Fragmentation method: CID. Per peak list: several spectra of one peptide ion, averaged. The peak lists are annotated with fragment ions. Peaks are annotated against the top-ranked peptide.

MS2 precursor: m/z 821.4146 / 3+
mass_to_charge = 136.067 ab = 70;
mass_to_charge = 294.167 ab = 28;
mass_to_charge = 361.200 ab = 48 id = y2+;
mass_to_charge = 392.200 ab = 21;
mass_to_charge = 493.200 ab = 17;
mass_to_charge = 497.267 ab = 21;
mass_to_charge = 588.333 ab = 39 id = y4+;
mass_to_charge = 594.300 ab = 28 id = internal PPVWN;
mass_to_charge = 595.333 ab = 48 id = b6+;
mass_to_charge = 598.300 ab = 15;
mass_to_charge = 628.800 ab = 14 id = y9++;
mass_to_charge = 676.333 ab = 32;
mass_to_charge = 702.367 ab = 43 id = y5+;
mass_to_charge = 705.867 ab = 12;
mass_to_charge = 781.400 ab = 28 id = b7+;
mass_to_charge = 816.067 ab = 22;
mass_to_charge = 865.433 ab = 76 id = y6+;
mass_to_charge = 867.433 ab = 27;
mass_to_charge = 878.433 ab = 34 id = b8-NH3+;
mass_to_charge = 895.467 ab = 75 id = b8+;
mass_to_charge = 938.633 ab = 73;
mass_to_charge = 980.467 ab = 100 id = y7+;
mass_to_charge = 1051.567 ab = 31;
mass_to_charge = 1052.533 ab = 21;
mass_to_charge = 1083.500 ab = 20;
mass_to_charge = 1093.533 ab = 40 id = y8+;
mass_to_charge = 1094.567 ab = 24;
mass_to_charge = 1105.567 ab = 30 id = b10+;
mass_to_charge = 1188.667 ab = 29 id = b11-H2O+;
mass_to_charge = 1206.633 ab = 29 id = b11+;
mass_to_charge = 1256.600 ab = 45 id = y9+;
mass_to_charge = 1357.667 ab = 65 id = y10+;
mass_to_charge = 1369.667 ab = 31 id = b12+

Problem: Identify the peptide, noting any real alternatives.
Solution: GPFPPVWNPITYLDYNNLWR - high, 99%

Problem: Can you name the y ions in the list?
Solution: y2, y4, y5, y6, y7, y8, y9 and y10.

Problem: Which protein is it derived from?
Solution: Amine oxidase [flavin-containing] B (Maob, P19643), residues 101 to 120.

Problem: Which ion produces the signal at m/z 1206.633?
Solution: At m/z 1206.633: b11+, corresponding to the first 11 residues (GPFPPVWNPIT), charge 1+.

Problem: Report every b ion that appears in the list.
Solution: b6, b7, b8, b10, b11 and b12.